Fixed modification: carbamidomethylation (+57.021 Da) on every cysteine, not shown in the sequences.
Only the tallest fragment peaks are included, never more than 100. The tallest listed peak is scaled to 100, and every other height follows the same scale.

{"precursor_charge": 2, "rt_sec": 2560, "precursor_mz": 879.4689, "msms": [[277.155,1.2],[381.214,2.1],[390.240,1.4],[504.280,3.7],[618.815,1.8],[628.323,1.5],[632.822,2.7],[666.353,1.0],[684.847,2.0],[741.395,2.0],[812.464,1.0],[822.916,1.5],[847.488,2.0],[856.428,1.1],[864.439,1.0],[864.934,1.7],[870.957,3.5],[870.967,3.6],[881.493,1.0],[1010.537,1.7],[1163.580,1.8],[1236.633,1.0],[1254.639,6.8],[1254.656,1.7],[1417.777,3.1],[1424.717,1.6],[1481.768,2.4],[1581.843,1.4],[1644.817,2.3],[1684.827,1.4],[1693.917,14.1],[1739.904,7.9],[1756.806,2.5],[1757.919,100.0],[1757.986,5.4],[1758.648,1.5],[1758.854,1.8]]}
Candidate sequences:
- IYLNPTKDAM[+15.9949]TIFSK, probability 99%
Mods: oxidation on M10; Precursor mass error: +9.3 ppm; Share of listed intensity explained: 72%; Bond coverage: 7 of 14; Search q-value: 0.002; From protein: T9SS C-terminal target domain-containing protein (D1632_13610, A0A3M7L9H3); Organism: Chryseobacterium nematophagum; Observed mass: 1756.923 Da; Peptide ends: one end was not made by the enzyme; Residues whose order the peaks leave open: P5-M10, F13-K15
Annotated peaks: 381.21 y3; 1254.64 y11; 684.85 y12^2; 1481.77 y13; 741.40 y13^2; 1644.82 y14; 822.92 y14^2; 277.16 b2; 390.24 b3; 504.28 b4; 1163.58 b10; 632.82 b11^2; 1236.63 y11-18; 618.82 y11-18^2; 1417.78 y13-64; 812.46 b7-18; 870.96 precursor-17^2; 1757.92 precursor

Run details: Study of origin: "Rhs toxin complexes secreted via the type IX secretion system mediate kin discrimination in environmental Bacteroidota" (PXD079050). The sample was sourced from Chryseobacterium nematophagum. Sample conditions: material: culture supernatant (secreted proteins); genotype: wild type; time: overnight culture; extract: TCA precipitation. The digesting enzyme was trypsin. Instrument used: timsTOF HT.